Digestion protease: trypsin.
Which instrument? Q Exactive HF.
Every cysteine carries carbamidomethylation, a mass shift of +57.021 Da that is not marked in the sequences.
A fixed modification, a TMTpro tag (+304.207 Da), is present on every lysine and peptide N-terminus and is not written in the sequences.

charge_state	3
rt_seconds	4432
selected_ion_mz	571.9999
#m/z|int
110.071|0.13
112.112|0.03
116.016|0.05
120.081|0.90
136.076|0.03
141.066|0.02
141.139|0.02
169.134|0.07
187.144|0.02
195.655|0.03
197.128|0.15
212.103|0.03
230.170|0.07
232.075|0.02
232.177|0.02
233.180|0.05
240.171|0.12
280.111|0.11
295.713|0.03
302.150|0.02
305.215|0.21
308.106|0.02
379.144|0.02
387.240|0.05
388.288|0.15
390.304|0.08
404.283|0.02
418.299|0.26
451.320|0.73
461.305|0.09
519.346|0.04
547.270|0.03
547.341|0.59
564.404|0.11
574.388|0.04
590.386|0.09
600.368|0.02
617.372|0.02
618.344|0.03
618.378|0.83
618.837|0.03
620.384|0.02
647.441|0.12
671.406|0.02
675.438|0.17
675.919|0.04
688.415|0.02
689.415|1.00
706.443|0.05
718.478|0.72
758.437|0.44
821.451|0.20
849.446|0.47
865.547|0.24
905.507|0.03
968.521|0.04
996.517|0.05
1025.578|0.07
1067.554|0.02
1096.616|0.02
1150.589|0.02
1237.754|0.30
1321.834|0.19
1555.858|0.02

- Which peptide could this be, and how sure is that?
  {"IEAACFAT(-18.01)IK": "fairly confident"}

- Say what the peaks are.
  b4 at 689.415; imm(F) at 120.081; b3 at 618.378; y1 at 451.320; y4 at 718.478; b2 at 547.341; b5 at 849.446; b1 at 418.299; y5 at 865.547; tag ion at 305.215; a5 at 821.451; internal T(-18.01)I at 197.128; y3 at 647.441; y2 at 564.404; internal CF-CO at 280.111; a3 at 590.386; a1 at 390.304; internal T(-18.01)I-CO at 169.134; y6 at 1025.578; b6 at 996.517; a6 at 968.521; a2 at 519.346; internal AC at 232.075; b8 at 1150.589; b3-H2O at 600.368; b4-H2O at 671.406; y7 at 1096.616; internal FAT(-18.01) at 302.150; internal CF at 308.106; b7 at 1067.554; internal ACF at 379.144

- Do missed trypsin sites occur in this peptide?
  There are none.